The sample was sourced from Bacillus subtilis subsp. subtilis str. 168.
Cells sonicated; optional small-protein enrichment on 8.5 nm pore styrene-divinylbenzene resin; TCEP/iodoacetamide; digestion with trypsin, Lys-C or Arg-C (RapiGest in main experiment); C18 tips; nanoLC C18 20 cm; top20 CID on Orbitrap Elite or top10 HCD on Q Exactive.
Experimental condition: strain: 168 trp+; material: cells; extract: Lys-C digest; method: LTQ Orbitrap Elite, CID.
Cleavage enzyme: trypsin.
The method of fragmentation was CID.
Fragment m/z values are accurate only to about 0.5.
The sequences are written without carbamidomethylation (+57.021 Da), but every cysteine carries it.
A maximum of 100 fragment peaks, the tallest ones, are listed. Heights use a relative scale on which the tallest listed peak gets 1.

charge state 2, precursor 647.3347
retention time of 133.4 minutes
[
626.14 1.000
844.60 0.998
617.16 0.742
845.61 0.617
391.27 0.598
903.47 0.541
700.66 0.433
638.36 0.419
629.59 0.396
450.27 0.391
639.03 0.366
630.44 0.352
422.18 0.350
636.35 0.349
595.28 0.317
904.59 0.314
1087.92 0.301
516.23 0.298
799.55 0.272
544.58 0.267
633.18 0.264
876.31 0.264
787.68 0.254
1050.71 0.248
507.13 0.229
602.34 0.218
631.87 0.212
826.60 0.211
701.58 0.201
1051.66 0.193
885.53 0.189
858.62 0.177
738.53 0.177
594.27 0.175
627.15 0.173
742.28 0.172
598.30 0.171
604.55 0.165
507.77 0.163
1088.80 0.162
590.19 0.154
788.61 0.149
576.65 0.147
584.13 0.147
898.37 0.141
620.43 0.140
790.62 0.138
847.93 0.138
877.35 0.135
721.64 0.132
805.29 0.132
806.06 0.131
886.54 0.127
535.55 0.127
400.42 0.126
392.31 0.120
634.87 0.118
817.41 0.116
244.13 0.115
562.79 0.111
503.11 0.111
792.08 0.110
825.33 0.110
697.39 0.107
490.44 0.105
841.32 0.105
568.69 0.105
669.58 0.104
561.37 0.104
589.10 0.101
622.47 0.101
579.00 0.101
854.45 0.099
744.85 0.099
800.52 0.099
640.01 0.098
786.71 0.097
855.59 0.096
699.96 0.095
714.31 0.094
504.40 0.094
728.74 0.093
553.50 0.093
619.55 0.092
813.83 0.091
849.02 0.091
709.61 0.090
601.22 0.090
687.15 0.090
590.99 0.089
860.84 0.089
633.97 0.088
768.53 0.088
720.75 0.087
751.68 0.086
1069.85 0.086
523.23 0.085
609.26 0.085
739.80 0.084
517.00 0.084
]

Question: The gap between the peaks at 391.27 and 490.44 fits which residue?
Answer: That is a gap of 99.17, so it matches valine (V) (residue mass 99.07).

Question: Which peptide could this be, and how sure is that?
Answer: [Carbamyl]-YGWGSPLVFPK
Posterior probability: 85%

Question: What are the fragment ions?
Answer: 244.13 is y2, 391.27 is y3, 392.31 is y3 13C, 422.18 is a3, 450.27 is b3, 490.44 is y4, 507.13 is b4 or y9-H2O++, 594.27 is b5, 638.36 is precursor-H2O++, 700.66 is y6, 701.58 is y6 13C, 787.68 is y7, 788.61 is y7 13C, 844.60 is y8, 845.61 is y8 13C, 885.53 is b8-H2O, 886.54 is b8-H2O 13C, 903.47 is b8, 904.59 is b8 13C, 1050.71 is b9, 1051.66 is b9 13C, 1087.92 is y10, 1088.80 is y10 13C

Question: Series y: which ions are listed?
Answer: y2, y3, y4, y6, y7, y8 and y10.